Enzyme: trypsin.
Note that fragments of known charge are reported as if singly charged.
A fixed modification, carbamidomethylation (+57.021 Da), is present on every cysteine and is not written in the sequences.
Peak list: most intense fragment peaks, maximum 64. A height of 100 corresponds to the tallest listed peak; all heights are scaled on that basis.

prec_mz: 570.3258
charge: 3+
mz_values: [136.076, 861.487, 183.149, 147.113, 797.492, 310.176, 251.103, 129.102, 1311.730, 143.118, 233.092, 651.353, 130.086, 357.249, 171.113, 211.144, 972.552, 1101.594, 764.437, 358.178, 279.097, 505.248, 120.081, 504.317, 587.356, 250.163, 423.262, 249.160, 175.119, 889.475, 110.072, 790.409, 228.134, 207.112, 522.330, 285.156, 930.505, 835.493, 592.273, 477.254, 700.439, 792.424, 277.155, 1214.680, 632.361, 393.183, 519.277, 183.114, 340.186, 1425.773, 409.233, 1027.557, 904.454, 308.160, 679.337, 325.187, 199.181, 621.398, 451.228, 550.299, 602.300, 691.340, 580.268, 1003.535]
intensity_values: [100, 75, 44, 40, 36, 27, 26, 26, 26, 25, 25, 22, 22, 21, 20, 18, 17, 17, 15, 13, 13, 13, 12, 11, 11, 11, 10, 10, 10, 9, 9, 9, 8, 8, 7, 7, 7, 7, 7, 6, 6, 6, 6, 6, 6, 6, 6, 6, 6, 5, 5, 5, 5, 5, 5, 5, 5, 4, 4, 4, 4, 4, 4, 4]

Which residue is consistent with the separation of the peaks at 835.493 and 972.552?
Gap of 137.059 observed, consistent with residue mass 137.059 for histidine (H).

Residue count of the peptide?
15 amino acid residues.

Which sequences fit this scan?
LGINPIEHDVVVLYK (prob. 99%)

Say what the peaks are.
147.113	y1
310.176	y2
423.262	y3
522.330	y4
621.398	y5
835.493	y7
972.552	y8
1101.594	y9
1214.680	y10
1311.730	y11
1425.773	y12
171.113	b2
129.102	y1-H2O
130.086	y1-NH3
504.317	y4-H2O
143.118	a2
285.156	int GIN
325.187	int INP
340.186	int PIE
451.228	int HDVV
592.273	int PIEHD
691.340	int PIEHDV
110.072	imm. H
136.076	imm. Y

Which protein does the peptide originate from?
Large ribosomal subunit protein bL32m (LOC118268138, A0A9R0EJU3, Spodoptera frugiperda), residues 131 to 145; number of other genes with the same peptide: 1.